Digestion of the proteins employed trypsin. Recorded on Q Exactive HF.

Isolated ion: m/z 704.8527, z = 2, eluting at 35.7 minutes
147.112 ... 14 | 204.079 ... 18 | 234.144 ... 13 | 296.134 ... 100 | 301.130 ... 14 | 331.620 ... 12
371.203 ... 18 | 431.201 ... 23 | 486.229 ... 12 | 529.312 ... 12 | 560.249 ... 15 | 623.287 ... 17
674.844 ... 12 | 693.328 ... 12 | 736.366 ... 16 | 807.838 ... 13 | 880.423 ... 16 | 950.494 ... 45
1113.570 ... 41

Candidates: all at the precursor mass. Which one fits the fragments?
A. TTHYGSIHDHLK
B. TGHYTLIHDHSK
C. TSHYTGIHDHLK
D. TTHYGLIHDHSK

B

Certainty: near certain
Annotation:
147.112 y1 +K
234.144 y2 +S
371.203 y3 +H
486.229 y4 +D
623.287 y5 +H
736.366 y6 +I
950.494 y8 +TL
1113.570 y9 +Y
296.134 b3 +TGH
560.249 b5 +YT
301.130 internal HY